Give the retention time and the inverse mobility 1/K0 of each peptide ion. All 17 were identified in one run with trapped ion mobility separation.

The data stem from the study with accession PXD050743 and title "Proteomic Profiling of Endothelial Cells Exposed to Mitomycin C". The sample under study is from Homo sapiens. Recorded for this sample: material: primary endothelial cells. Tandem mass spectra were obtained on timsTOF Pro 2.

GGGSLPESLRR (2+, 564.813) RT 13.0 min; 1/K0 = 0.904
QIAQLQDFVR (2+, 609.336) RT 36.9 min; 1/K0 = 0.934
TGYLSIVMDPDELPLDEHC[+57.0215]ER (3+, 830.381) RT 53.7 min; 1/K0 = 1.031
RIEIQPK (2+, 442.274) RT 9.9 min; 1/K0 = 0.812
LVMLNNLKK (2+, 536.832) RT 21.7 min; 1/K0 = 0.904
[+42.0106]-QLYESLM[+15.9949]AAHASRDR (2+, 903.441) RT 24.4 min; 1/K0 = 1.126
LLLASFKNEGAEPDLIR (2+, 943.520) RT 44.3 min; 1/K0 = 1.215
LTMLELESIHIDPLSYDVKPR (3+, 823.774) RT 55.8 min; 1/K0 = 1.061
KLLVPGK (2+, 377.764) RT 12.0 min; 1/K0 = 0.747
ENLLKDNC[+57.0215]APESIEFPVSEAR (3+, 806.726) RT 40.7 min; 1/K0 = 0.944
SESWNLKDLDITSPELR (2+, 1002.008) RT 48.0 min; 1/K0 = 1.200
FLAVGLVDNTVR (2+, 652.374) RT 43.6 min; 1/K0 = 0.992
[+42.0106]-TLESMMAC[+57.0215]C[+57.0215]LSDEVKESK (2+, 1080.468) RT 53.5 min; 1/K0 = 1.305
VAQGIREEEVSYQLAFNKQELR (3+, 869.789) RT 33.1 min; 1/K0 = 1.105
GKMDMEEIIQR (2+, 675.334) RT 25.6 min; 1/K0 = 0.981
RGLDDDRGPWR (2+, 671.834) RT 13.2 min; 1/K0 = 0.950
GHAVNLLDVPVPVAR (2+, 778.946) RT 44.9 min; 1/K0 = 1.063